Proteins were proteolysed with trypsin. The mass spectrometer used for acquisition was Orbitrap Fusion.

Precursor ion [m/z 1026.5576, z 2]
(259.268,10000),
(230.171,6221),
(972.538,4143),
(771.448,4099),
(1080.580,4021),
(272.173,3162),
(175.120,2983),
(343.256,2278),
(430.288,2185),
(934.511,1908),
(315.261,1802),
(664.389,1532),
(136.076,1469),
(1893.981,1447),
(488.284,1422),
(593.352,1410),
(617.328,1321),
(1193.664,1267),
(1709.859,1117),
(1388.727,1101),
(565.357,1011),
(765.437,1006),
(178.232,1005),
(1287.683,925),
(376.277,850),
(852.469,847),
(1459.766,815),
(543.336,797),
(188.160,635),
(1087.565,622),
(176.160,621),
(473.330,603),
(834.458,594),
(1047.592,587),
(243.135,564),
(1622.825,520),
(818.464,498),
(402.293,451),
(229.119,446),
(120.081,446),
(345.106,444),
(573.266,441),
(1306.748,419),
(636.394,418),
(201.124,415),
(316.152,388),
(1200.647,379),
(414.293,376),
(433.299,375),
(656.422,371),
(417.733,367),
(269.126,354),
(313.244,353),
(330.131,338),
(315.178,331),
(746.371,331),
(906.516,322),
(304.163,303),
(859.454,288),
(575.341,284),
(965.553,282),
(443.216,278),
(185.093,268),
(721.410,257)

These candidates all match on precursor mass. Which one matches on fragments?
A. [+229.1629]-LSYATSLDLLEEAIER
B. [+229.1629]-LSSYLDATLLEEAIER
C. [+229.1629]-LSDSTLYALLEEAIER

The answer is A. The counts of b and y ions that match are 24 for A, 14 for B and 14 for C.

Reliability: firm, 99%
Fragment annotation:
136.076,imm Y
175.120,y1+
201.124,SL internal
229.119,LD internal
230.171,intact tag
243.135,LE internal
304.163,y2+
315.261,a1+
316.152,SLD internal
330.131,EEA internal
343.256,b1+
402.293,a2+
430.288,b2+
443.216,LEEA internal
488.284,y4+
565.357,a3+
575.341,b3-H2O+
593.352,b3+
617.328,y5+
636.394,a4+
664.389,b4+
746.371,y6+
765.437,b5+
834.458,b6-H2O+
852.469,b6+
859.454,y7+
965.553,b7+
972.538,y8+
1080.580,b8+
1087.565,y9+
1193.664,b9+
1200.647,y10+
1287.683,y11+
1306.748,b10+
1388.727,y12+
1459.766,y13+
1622.825,y14+
1709.859,y15+